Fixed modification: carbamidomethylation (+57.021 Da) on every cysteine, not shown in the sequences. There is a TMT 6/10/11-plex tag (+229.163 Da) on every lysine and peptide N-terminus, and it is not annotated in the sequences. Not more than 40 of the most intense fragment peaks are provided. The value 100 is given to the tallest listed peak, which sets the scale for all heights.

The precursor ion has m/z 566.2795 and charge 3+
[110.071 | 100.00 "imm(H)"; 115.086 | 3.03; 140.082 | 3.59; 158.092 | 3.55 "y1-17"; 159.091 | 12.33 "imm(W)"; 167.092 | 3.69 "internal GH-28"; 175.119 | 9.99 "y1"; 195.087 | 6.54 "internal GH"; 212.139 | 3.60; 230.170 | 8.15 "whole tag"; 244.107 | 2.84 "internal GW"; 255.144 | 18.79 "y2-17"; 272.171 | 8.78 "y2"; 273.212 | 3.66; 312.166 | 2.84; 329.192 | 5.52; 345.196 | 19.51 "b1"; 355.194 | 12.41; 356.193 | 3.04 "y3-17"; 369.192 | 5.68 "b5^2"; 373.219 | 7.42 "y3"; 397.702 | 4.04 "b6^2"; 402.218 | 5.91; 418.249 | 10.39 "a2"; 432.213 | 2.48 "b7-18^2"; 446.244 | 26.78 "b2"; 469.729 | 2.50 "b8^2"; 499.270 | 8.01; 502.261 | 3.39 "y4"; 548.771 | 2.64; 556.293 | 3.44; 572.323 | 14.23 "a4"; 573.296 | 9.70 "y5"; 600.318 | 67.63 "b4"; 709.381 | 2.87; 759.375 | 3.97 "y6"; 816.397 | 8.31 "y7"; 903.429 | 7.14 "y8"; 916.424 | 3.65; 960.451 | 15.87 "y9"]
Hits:
- DTPGHGSGWAETPR, 99%
Modified residues: only the fixed ones | Error: -0.1 ppm | Matched intensity: 86% | Cleavages seen: 12 of 13 | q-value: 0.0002 | Observed mass: 1695.817 Da | Order taken from the database: P3-G4

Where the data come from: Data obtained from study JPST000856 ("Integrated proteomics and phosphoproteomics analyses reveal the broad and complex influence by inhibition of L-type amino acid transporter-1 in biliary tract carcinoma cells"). organism=Homo sapiens. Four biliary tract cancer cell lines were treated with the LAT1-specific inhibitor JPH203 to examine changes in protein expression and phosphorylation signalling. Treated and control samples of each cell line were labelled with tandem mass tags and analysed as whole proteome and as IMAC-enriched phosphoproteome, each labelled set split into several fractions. The sample: strain: KKU-213; material: biliary tract cancer cells; extract: whole proteome. The proteins underwent trypsin digestion. The instrument used was Q Exactive.